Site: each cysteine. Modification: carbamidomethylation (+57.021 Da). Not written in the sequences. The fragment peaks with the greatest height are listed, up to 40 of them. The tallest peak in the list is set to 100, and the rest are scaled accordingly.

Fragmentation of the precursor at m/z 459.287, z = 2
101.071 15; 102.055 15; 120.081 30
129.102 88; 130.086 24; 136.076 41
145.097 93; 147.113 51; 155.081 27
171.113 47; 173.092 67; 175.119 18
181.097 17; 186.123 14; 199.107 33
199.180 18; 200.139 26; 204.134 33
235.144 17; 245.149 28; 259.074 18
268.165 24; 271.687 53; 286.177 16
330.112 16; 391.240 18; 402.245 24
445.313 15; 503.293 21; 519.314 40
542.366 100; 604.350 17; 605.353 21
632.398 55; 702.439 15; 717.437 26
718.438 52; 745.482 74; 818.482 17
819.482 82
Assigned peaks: y1 = 147.11, y5 = 519.31, y6 = 632.40, y7 = 745.48, b2 = 173.09, b3 = 286.18, y1-H2O = 129.10, y1-NH3 = 130.09, b2-H2O = 155.08, b3-H2O = 268.17, a2 = 145.10
Match: TALLTSALK (0.99)
Modifications: none | Intensity explained: 40% | Observed mass: 916.559 Da | Residues the ladder does not order: T1-A2, T5-L8

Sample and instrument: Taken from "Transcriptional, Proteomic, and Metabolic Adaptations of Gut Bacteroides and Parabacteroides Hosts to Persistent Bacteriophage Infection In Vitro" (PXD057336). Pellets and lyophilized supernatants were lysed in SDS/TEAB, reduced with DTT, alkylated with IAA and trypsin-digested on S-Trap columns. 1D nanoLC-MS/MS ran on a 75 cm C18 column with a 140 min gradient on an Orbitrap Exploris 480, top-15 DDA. The protease here was trypsin. Mass spectrometer: Orbitrap Exploris 480. Fragmentation method: HCD.